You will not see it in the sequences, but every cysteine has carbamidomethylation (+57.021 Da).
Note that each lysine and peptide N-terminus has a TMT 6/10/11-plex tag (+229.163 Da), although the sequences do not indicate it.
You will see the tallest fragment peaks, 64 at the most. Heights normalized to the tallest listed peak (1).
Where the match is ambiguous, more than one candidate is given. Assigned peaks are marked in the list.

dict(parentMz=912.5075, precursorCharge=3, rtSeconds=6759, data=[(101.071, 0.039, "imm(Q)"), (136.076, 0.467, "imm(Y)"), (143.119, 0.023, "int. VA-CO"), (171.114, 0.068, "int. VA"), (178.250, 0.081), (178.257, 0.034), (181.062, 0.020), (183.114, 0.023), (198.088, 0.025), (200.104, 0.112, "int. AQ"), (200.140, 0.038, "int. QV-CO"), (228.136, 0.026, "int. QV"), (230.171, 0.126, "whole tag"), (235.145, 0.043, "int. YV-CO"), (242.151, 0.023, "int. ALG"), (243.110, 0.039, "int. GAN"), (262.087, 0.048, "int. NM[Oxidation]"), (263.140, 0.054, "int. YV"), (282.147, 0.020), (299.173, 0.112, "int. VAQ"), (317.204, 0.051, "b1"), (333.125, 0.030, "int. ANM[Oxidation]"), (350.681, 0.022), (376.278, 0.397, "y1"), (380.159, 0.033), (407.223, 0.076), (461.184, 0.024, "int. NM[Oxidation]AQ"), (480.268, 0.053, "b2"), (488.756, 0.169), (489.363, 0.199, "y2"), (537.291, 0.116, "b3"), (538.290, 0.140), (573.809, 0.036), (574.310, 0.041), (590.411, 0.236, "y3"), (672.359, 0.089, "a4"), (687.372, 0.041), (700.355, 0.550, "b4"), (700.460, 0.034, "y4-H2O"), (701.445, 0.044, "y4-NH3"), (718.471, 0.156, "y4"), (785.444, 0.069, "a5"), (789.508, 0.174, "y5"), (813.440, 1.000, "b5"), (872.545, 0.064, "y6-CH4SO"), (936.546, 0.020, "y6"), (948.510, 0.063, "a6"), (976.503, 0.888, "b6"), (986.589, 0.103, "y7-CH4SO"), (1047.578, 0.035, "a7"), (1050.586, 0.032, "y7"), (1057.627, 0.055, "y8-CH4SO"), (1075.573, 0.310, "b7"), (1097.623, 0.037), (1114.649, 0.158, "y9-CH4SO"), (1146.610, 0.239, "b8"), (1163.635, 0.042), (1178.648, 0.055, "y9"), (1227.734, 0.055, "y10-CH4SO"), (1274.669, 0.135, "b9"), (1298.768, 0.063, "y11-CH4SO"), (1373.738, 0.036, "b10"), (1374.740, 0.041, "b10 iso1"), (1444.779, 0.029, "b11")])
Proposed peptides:
  SYGYIYVAQVALGANM[Oxidation]AQTIK: 0.99
PTMs: oxidation on M16
Monoisotopic mass: 2734.4770 Da
Share of listed intensity explained: 89%
Bond coverage: 19 of 20
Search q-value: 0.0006
Neutral mass: 2734.501 Da
Residues the ladder does not order: G13-A14

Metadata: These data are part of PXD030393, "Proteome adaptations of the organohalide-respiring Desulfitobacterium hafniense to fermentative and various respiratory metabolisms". The specimen is from Desulfitobacterium hafniense DCB-2. Digestion enzyme: trypsin. For these measurements the instrument was Orbitrap Fusion Lumos and fragmentation was done by HCD.